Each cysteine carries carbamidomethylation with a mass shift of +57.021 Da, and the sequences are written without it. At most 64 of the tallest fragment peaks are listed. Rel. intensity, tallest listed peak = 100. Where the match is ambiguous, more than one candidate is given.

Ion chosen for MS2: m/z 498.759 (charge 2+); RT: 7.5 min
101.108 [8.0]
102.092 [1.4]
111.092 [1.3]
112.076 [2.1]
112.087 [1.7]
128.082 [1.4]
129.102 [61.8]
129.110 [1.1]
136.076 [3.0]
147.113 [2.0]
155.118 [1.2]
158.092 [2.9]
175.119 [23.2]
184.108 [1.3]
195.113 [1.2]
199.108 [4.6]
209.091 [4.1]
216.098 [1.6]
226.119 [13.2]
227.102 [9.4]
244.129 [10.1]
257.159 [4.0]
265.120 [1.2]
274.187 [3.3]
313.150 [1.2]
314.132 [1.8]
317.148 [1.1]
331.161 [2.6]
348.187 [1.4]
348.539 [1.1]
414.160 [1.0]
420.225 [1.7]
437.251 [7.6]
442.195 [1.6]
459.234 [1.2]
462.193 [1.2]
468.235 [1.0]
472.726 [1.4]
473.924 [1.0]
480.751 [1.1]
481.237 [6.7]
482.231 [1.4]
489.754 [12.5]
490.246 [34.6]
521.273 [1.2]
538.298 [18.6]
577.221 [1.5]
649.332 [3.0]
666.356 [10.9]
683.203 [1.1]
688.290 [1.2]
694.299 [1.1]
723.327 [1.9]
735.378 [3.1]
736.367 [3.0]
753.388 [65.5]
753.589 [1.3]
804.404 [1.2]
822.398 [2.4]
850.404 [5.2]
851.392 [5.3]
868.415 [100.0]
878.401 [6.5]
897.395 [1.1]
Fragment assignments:
868.42	y7
753.39	y6
490.25	precursor-NH3 2+
175.12	y1
538.30	y4
226.12	b2-H2O
489.75	precursor-H2O 2+
666.36	y5
244.13	b2
227.10	b2-NH3
101.11	a1
437.25	y3
851.39	y7-NH3
850.40	y7-H2O
257.16	y2-NH3
274.19	y2
735.38	y6-H2O
136.08	Y immonium
736.37	y6-NH3
649.33	y5-NH3
158.09	y1-NH3
331.16	b3
822.40	b7
723.33	b6
314.13	b3-NH3
112.09	R-NH3 immonium
420.23	y3-NH3
442.20	b4-NH3
216.10	internal SQ
521.27	y4-NH3
313.15	b3-H2O
265.12	internal TY
Sequence: KDSQTYVR
Estimated probability: 0.99
PTMs: none; Calculated mass: 995.5036 Da; From protein: Uncharacterized protein (AXG93_673s1540, A0A176WIM3); Taxon: Marchantia polymorpha; Residues the ladder does not order: none

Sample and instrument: The sample derives from Marchantia polymorpha. Sample conditions: run type: fraction series; material: thallus with rhizoids; pooled conditions: Tak-1, Tak-2, Mpfer-1, Mpmri-1; extract: strong cation exchange fractionation; fraction: SCX fraction 8. Peptides were generated by digestion with trypsin. Acquisition: HCD on Q Exactive Plus.